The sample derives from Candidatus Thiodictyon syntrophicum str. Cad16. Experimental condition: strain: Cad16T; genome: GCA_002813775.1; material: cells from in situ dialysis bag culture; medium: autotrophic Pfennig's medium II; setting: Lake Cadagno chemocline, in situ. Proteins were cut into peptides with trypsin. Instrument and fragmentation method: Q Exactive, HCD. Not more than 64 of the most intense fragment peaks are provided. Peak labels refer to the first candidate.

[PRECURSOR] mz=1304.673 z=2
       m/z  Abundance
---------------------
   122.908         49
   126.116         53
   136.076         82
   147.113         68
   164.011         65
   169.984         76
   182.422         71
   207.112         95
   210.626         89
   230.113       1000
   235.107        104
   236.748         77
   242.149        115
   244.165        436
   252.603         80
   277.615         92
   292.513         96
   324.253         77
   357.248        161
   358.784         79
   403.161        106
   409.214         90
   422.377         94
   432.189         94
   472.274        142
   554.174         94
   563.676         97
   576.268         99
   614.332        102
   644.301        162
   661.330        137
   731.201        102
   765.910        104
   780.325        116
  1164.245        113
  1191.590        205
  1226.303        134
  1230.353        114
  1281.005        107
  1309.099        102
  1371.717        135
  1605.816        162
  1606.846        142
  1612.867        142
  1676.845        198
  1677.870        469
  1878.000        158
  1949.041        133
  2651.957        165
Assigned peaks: imm Y (136.076), y1 (147.113), a2 (207.112), internal AAS (230.113), b2 (235.107), internal IAG (242.149), y2 (244.165), y3 (357.248), y4 (472.274), b6-NH3 (644.301), b6 (661.330), y11 (1191.590), y13-CH4SO (1371.717), y15 (1605.816), y16 (1676.845)
Peptide: YALQNAASIAGLMITTEAM[+15.9949]VADLPK
Probability: 90%
Also possible: none found
Modifications: oxidation on M19 | Molecular formula: C114H190N28O37S2 | Theoretical neutral mass: 2607.3288 Da | Explained intensity: 46% | Bond coverage: 9 of 24 | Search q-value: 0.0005 | Source protein: Chaperonin GroEL (groEL, A0A2K8UEQ2) | Position in protein: 502-526 | Observed mass: 2607.331 Da | Residues the ladder does not order: Y1-A2, L3-A6, A7-I9, G11-I14, T15-A21